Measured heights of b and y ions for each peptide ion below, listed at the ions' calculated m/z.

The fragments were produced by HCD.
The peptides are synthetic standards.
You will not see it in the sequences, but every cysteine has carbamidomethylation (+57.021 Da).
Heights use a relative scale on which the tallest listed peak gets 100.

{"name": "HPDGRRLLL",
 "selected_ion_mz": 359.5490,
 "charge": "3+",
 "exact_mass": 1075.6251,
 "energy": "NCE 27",
 "Mz": [132.102,235.119,245.186,350.146,364.250,421.764,470.290],
 "y": [12,7,2,4,40,27,100],
 "ann": ["y1","b2","y2","b3","y6++","y7++","y8++"]}

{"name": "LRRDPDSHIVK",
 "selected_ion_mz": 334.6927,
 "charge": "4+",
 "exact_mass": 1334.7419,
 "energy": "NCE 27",
 "Mz": [147.113,180.136,213.650,246.181,248.666,265.817,271.164,292.182,319.690,326.502,359.265,364.197,377.204,398.222,420.720,489.249,496.324,541.320,545.791,583.356,698.383],
 "y": [23,3,6,18,6,1,100,23,2,8,12,1,71,17,17,63,2,3,10,3,8],
 "ann": ["y1","y3++","b3++","y2","y4++","y7+++","b4++","y5++","b5++","b8+++","y3","b9+++","b6++","y7++","b7++","b8++","y4","b4","b9++","y5","y6"]}

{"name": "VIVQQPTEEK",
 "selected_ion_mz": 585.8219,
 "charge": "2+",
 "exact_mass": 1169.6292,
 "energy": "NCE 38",
 "Mz": [147.113,213.160,276.155,302.153,312.228,405.198,440.287,506.246,603.298,731.357,859.416,958.484,1071.568],
 "y": [7,59,16,3,5,10,2,12,100,6,9,23,3],
 "ann": ["y1","b2","y2","y5++","b3","y3","b4","y4","y5","y6","y7","y8","y9"]}

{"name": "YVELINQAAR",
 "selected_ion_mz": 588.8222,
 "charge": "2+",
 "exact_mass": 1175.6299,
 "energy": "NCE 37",
 "Mz": [175.119,246.156,263.139,317.193,392.182,445.252,505.266,559.295,672.379,785.463,914.505,1013.574],
 "y": [39,8,56,9,29,39,5,53,48,46,100,8],
 "ann": ["y1","y2","b2","y3","b3","y4","b4","y5","y6","y7","y8","y9"]}

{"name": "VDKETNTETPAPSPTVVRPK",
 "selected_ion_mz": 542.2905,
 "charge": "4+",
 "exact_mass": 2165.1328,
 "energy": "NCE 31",
 "Mz": [147.113,215.103,244.166,250.171,299.705,327.534,343.198,383.564,394.693,398.756,400.267,417.247,442.272,459.214,472.240,490.798,499.335,509.738,526.317,573.288,574.843,598.404,625.367,687.331,689.888,699.451,740.412,788.378,796.504,883.536,917.421,980.589,1018.469,1051.626],
 "y": [1,10,5,2,3,2,2,19,6,74,6,4,12,5,4,100,26,8,21,5,60,22,38,9,2,17,1,8,42,11,9,34,3,5],
 "ann": ["y1","b2","y2","y4++","y5++","y9+++","b3","y11+++","b7++","y7++","y3","y12+++","y8++","b8++","b4","y9++","y4","b9++","y10++","b5","y11++","y5","y12++","b6","y13++","y6","y14++","b7","y7","y8","b8","y9","b9","y10"]}

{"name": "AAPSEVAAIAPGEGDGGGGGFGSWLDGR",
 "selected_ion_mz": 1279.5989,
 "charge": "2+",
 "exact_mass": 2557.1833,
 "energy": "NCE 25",
 "Mz": [175.119,232.140,240.134,347.167,456.209,460.251,555.277,626.314,646.331,697.352,733.363,790.384,810.436,839.366,874.885,881.473,937.453,966.945,978.525,994.474,1002.464,1051.496,1051.998,1108.517,1164.589,1165.538,1208.562,1222.560,1336.638,1337.587,1394.608,1523.651,1580.672,1677.725,1748.762,1861.846,1932.883],
 "y": [2,16,1,8,7,5,38,36,5,64,2,7,93,6,4,78,2,1,2,2,1,2,1,3,2,2,25,14,1,2,10,2,6,100,61,10,8],
 "ann": ["y1","y2","b3","y3","b5","y4","b6","b7","y5","b8","y6","y7","b9","y18++","y19++","b10","y8","y21++","b11","y9","y22++","y10","y23++","y11","b13","y12","y26++","y13","b15","y14","y15","y16","y17","y18","y19","y20","y21"]}

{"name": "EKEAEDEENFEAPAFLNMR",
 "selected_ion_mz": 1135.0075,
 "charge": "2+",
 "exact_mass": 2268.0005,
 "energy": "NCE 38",
 "Mz": [175.119,258.145,306.159,387.187,420.202,458.225,533.286,587.267,680.355,751.392,848.445,919.482,1048.524,1195.593,1309.636,1438.678,1567.721],
 "y": [32,13,7,30,16,5,14,4,17,5,100,69,36,23,20,13,7],
 "ann": ["y1","b2","y2","b3","y3","b4","y4","b5","y5","y6","y7","y8","y9","y10","y11","y12","y13"]}